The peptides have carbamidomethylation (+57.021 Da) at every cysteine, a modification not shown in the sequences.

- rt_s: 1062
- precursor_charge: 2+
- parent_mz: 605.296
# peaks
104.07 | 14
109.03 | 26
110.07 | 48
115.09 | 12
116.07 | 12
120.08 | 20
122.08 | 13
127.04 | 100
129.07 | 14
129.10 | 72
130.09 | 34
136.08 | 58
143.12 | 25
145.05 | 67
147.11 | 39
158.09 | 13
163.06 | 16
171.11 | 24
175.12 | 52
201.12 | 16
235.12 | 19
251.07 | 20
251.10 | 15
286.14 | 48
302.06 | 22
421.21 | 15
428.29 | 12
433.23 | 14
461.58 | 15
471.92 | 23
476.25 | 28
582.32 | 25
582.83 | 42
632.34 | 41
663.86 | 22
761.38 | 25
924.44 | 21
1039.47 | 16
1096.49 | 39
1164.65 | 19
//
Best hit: IGDYEGVNQSK [99%]
Chemical formula: C51H80N14O20
Theoretical neutral mass: 1208.5673 Da
Explained intensity: 41%
Cleavages seen: 7 of 10
From protein: Alcohol dehydrogenase 4 (ADH4, P10127)
Residues: 118-128
Precursor neutral mass: 1208.577 Da
Order not fixed by the main ion series: G6-V7, N8-S10
Fragment assignments: 129.10 = y_1-H2O, 130.09 = y_1-NH3, 136.08 = Y immonium, 143.12 = a_2, 147.11 = y_1, 171.11 = b_2, 286.14 = b_3, 476.25 = y_4, 632.34 = y_6, 761.38 = y_7, 924.44 = y_8, 1039.47 = y_9, 1096.49 = y_10

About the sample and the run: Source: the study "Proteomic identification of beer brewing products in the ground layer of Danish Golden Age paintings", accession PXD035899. Sample conditions: material: painting ground layer (canvas). The proteins had been digested by trypsin. Mass spectrometer: Q Exactive HF. Fragmentation method: HCD.